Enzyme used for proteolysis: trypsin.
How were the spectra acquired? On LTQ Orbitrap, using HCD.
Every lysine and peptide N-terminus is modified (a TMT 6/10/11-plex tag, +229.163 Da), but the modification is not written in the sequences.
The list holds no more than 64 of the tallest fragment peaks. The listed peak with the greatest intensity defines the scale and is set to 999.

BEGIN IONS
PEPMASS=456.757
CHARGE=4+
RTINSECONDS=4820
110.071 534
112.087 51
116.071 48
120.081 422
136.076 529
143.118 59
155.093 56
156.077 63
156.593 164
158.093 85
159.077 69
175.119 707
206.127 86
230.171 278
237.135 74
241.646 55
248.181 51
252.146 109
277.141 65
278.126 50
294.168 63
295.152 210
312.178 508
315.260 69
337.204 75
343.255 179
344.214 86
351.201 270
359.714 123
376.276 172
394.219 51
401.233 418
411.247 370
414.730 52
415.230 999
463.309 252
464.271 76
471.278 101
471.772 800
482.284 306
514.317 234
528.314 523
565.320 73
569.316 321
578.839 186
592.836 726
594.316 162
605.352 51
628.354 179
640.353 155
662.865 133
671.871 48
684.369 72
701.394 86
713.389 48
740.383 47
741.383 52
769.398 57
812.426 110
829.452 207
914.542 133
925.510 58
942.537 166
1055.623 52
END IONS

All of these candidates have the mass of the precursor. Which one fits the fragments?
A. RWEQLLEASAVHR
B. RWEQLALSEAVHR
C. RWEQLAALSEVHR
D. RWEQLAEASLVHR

Chosen: A (RWEQLLEASAVHR).

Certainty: almost certain, 99%
Fragment assignments: b4++ (415.230) | b5++ (471.772) | b7++ (592.836) | y1 (175.119) | H immonium (110.071) | b6++ (528.314) | y2 (312.178) | y3 (411.247) | y5 (569.316) | y4 (482.284) | cleaved tag (230.171) | b3++ (351.201) | y2-NH3 (295.152) | b4 (829.452) | b8++ (628.354) | b5 (942.537) | y2++ (156.593) | y6 (640.353) | a5 (914.542) | b9-H2O++ (662.865) | b4-NH3 (812.426) | b3 (701.394) | y3++ (206.127) | y1-NH3 (158.093) | y4-H2O (464.271) | int(VH) (237.135) | b3-NH3 (684.369) | int(AS) (159.077) | y2-H2O (294.168) | b5-NH3 (925.510) | y7 (769.398) | y4++ (241.646) | b6 (1055.623) | R-NH3 immonium (112.087) | y3-NH3 (394.219) | b9++ (671.871)